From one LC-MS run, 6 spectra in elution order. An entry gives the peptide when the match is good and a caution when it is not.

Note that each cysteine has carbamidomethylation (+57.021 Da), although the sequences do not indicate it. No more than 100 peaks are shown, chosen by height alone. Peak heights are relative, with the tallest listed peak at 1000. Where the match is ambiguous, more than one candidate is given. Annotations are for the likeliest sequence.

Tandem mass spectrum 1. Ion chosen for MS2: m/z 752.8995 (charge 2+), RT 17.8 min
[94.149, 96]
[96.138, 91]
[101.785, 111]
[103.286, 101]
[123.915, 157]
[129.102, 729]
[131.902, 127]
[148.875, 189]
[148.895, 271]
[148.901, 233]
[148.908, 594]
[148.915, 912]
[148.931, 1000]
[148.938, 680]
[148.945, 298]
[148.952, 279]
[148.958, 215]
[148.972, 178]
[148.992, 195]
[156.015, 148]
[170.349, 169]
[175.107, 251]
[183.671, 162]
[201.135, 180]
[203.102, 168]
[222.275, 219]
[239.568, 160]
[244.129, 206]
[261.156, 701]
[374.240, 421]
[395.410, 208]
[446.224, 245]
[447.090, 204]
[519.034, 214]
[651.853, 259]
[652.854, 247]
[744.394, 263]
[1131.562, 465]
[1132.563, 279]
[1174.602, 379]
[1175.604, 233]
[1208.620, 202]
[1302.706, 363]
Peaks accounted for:
y2 +NK: 261.156
y3 +I: 374.240
y10: 1174.602
y11 +K: 1302.706
y11(2+): 651.853
b2 +TT: 203.102
b4 +KD: 446.224
b10: 1131.562
y1-H2O: 129.102
y2-NH3: 244.129
a2: 175.107
precursor-NH3(2+): 744.394
b10 13C: 1132.563
y10 13C: 1175.604
Suggested sequence: TTKDENKNTVINK (very likely)
Modifications: none
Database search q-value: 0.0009
Order taken from the database: E5-V10, N12-K13

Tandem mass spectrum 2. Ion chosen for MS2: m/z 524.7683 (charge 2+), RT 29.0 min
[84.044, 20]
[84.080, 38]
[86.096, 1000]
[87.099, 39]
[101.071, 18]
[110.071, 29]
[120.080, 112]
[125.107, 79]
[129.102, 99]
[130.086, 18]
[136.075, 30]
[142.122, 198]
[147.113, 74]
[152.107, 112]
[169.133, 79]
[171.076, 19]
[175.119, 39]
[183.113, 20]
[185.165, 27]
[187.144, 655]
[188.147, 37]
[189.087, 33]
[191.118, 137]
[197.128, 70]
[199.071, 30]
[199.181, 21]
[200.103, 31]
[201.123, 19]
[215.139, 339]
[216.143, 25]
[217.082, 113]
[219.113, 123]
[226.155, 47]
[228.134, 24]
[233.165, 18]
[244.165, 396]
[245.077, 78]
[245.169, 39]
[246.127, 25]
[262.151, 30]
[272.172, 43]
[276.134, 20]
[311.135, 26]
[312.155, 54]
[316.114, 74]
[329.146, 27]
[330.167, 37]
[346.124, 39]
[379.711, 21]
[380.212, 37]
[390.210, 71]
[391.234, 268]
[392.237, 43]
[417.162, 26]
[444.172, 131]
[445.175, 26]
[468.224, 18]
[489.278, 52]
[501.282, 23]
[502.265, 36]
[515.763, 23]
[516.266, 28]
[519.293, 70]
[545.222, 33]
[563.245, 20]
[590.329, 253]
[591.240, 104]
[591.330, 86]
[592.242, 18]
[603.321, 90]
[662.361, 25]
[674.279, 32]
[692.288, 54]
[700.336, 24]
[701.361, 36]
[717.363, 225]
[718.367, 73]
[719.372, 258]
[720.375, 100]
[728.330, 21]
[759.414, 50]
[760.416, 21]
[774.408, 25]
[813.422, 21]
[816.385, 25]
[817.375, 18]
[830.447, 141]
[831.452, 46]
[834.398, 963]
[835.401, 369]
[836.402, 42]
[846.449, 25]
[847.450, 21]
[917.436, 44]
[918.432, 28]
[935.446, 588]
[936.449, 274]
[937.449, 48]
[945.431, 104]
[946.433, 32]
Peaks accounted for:
y1 +K: 147.113
y2 +P: 244.165
y3 +F: 391.234
y4 +Q: 519.293
y5 +A: 590.329
y6 +E: 719.372
y7 +D: 834.398
y8 +T: 935.446
y8(2+): 468.224
b2 +LT: 215.139
b3 +D: 330.167
y1-H2O: 129.102
y1-NH3: 130.086
y2-H2O: 226.155
y4-H2O: 501.282
y4-NH3: 502.265
y6-H2O: 701.361
y7-H2O: 816.385
y7-NH3: 817.375
y8-H2O: 917.436
b2-H2O: 197.128
b3-H2O: 312.155
a2: 187.144
precursor-H2O(2+): 515.763
internal-TD-CO: 189.087
internal-TD-H2O: 199.071
internal-AQ: 200.103
internal-TD: 217.082
internal-DE: 245.077
internal-QF: 276.134
internal-EAQ-H2O: 311.135
internal-DEA: 316.114
internal-EAQ: 329.146
internal-TDE: 346.124
internal-TDEA: 417.162
internal-DEAQ: 444.172
imm(E-H2O): 84.044
imm(K-NH3): 84.080
imm(L/I): 86.096
imm(Q): 101.071
imm(F): 120.080
imm(L/I) 13C: 87.099
a2 13C: 188.147
b2 13C: 216.143
y2 13C: 245.169
y3 13C: 392.237
internal-DEAQ 13C: 445.175
precursor-H2O(2+) 13C: 516.266
y5 13C: 591.330
y6 13C: 720.375
y7 13C: 835.401
y7 13C2: 836.402
y8-H2O 13C: 918.432
y8 13C: 936.449
y8 13C2: 937.449
Suggested sequence: LTDEAQFPK (near certain)
Modifications: none
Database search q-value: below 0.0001
Taxon: Prevotella intermedia
Order taken from the database: none

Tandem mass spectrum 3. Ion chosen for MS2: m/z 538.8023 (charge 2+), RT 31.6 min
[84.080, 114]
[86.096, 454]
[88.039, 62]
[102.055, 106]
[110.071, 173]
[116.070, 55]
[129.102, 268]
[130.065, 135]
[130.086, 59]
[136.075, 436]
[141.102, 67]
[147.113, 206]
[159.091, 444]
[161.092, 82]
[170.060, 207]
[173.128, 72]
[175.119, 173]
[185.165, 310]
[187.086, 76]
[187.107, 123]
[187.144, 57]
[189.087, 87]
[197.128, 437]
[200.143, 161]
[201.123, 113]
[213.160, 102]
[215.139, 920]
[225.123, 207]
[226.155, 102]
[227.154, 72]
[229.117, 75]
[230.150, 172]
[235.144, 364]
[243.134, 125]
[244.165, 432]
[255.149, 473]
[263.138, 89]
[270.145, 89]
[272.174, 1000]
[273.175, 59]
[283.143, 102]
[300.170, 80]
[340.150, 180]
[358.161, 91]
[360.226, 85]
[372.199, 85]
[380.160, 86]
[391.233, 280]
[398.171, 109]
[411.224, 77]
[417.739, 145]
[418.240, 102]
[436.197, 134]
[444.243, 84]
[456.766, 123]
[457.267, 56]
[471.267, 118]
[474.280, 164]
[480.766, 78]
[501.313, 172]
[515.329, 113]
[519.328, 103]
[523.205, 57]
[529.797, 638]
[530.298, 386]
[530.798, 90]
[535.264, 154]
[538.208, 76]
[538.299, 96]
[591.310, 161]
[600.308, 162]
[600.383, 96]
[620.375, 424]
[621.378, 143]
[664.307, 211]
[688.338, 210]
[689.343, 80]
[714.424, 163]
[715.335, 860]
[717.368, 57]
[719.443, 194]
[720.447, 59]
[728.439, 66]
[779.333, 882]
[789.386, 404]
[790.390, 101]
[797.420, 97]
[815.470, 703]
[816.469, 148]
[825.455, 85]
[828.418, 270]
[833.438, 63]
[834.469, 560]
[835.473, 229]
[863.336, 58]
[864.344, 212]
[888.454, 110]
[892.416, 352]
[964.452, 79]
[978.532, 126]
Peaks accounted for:
y1 +K: 147.113
y2 +P: 244.165
y3 +F: 391.233
y4 +K: 519.328
y5 +T: 620.375
y6 +V: 719.443
y6(2+): 360.226
y7 +D: 834.469
y7(2+): 417.739
y8(2+) +L: 474.280
b2 +EL: 243.134
b3 +D: 358.161
b7: 833.438
y1-H2O: 129.102
y1-NH3: 130.086
y2-H2O: 226.155
b2-H2O: 225.123
b3-H2O: 340.150
a1: 102.055
a2: 215.139
precursor-H2O(2+): 529.797
internal-DVTK: 444.243
imm(K-NH3): 84.080
imm(L/I): 86.096
imm(D): 88.039
y7(2+) 13C: 418.240
precursor-H2O(2+) 13C: 530.298
precursor-H2O(2+) 13C2: 530.798
y5 13C: 621.378
y6 13C: 720.447
y7 13C: 835.473
Suggested sequence: ELDVTKFPK (near certain)
Modifications: none
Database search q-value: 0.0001
Order taken from the database: none
Probably co-isolated: VYTNVNLVR (2+, m/z 539.31): y1 175.119, b2 263.138, y4 501.313, y5 600.383, y6 714.424, y7 815.470, y8 978.532

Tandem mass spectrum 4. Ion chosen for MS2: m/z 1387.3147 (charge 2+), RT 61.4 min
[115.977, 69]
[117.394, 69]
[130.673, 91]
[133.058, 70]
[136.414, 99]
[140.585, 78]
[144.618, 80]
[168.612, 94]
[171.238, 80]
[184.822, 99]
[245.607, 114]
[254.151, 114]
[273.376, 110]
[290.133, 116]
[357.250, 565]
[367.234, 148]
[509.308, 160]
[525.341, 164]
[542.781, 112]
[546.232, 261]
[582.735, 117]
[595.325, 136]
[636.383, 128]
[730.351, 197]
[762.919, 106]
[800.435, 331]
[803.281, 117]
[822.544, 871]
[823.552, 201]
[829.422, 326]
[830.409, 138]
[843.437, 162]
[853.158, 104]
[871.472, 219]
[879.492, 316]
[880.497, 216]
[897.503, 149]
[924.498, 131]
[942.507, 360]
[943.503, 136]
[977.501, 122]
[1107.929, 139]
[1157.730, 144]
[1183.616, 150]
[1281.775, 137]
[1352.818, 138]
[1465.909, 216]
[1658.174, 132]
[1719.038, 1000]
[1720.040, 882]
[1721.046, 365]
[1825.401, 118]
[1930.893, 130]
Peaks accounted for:
y3 +PIK: 357.250
y8: 822.544
y13: 1281.775
y14 +A: 1352.818
y15 +I: 1465.909
y18 +PGV: 1719.038
b6: 525.341
b9 +GM(ox)A: 800.435
b10 +A: 871.472
b11 +A: 942.507
b11-H2O: 924.498
internal-PGV: 254.151
internal-LPGV: 367.234
internal-PGVIAA: 509.308
y8 13C: 823.552
b11 13C: 943.503
y18 13C: 1720.040
y18 13C2: 1721.046
Suggested sequence: VIIAGAGM(ox)AAALPGVIAASTSLPVIGVPIK (very likely)
Modifications: oxidation on M8
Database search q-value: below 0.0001
Taxon: Prevotella intermedia
Order taken from the database: V1-A6, G7-A9, P13-V15, A18-L22, P23-V27, P28-K30

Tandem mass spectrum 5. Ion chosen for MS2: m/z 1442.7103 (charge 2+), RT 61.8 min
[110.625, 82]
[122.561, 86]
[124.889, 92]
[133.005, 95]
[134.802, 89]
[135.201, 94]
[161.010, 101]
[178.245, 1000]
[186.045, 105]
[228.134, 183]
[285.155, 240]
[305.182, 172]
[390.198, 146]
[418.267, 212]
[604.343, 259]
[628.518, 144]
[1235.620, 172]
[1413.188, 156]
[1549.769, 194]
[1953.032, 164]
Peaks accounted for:
y3 +SAK: 305.182
y4 +L: 418.267
y5 +W: 604.343
y14: 1549.769
b3 +VAN: 285.155
Suggested sequence: VANLGFTEGVM(ox)TVTDVMQAQTAWLSAK (toss-up)

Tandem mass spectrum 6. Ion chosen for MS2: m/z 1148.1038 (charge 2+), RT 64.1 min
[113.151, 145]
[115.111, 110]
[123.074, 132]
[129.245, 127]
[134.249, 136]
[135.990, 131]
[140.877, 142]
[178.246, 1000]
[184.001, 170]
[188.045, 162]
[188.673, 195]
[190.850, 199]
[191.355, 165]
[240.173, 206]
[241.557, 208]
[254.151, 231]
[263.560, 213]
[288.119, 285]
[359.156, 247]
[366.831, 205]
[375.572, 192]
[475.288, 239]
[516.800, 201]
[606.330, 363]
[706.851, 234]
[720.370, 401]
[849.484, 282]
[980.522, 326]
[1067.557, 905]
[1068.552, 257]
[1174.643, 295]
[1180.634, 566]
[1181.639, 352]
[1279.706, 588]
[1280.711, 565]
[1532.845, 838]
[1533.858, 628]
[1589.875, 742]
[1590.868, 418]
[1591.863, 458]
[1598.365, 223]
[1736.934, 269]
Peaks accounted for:
y5: 475.288
y6 +M: 606.330
y7 +N: 720.370
y9 +FL: 980.522
y10 +S: 1067.557
y11 +I: 1180.634
y12 +V: 1279.706
y15 +PGV: 1532.845
y16 +G: 1589.875
y17 +F: 1736.934
internal-PGV: 254.151
internal-SEA: 288.119
internal-SEAA: 359.156
y10 13C: 1068.552
y11 13C: 1181.639
y12 13C: 1280.711
y15 13C: 1533.858
y16 13C: 1590.868
y16 13C2: 1591.863
Suggested sequence: ISEAASFGPGVVISFLNMGGLTK (very likely)
Modifications: none
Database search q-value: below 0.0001
Order taken from the database: I1-S6, P9-V11, F15-L16, G19-K23

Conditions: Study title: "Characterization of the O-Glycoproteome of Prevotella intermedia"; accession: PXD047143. organism=Prevotella intermedia ATCC 25611 = DSM 20706. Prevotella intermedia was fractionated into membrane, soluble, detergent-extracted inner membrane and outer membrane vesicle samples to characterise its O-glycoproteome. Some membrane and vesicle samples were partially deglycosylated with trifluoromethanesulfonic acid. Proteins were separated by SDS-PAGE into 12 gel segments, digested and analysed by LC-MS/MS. Protease: trypsin. Tandem mass spectra were obtained on Orbitrap Fusion Lumos.